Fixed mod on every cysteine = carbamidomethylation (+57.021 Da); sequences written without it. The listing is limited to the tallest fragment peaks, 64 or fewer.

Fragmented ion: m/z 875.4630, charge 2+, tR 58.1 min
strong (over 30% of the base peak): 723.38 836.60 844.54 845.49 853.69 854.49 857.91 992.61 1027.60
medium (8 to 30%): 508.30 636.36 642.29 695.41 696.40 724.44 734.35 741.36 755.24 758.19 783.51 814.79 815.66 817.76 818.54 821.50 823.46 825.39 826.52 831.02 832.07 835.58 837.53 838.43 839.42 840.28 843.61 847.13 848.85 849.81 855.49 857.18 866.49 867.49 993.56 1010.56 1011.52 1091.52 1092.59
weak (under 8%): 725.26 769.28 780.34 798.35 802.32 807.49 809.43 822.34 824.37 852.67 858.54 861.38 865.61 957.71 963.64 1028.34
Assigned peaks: 508.30 y4 | 636.36 y5 | 642.29 b6-NH3 | 723.38 y6 | 724.44 y6 13C | 741.36 b7-NH3 | 783.51 y14 2+ | 854.49 b8-NH3 | 855.49 b8-NH3 13C | 861.38 y8-H2O | 866.49 p-H2O 2+ | 992.61 y9 | 993.56 y9 13C | 1010.56 b10-NH3 | 1011.52 b10-NH3 13C | 1027.60 b10 | 1091.52 y10 | 1092.59 y10 13C
Leading candidate: ALVNNM(ox)VIGVSQGFER [0.99]
Modified residues: oxidation on M6; Chemical formula: C75H124N22O24S; Precursor error: +13.4 ppm; Matched intensity: 40%; Backbone bonds with an ion: 6 of 15; Observed mass: 1748.911 Da; Order taken from the database: A1-L2, V3-M6, I8-V10, G13-R16

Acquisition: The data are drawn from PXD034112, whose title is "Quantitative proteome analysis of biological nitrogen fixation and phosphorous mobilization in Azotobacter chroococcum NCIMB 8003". Recorded for this sample: organism: Azotobacter chroococcum; strain: NCIMB 8003; material: cells. Protease for the digest: trypsin. MS2 spectra: CID, acquired on Orbitrap Fusion. Fragment masses are of low resolution, good to about 0.5 m/z.